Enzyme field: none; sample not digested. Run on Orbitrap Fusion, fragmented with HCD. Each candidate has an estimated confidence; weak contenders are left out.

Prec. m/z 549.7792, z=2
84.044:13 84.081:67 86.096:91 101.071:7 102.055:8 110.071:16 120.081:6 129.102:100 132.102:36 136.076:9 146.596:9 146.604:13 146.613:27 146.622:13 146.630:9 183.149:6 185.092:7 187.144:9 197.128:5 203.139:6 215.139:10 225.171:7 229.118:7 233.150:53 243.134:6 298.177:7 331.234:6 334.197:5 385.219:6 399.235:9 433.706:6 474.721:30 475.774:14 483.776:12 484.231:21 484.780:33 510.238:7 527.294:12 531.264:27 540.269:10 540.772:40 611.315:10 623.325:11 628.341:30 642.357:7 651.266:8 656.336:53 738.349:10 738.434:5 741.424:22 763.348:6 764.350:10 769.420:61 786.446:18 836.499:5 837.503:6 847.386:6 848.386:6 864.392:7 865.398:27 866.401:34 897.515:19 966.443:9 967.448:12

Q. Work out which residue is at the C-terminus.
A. That is leucine or isoleucine (L/I).

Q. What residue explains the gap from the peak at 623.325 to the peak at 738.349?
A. gap=115.024; residue=aspartate (D); residue mass=115.027

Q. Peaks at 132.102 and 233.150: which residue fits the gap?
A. gap=101.048; residue=threonine (T); residue mass=101.048

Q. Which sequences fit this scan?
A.
  KM[Oxidation]AYLDQTL, 99%

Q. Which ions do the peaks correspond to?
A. immonium Q-NH3 (84.04) | immonium K-NH3 (84.08) | immonium L/I (86.10) | immonium Q (101.07) | y1 (132.10) | immonium Y (136.08) | y2-H2O (215.14) | y2 (233.15) | b7^2 (433.71) | b8^2 (484.23) | b4 (510.24) | p-H2O^2 (540.77) | b5 (623.33) | b6 (738.35) | b7 (866.40) | b8 (967.45)

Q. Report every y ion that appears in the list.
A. y1 and y2.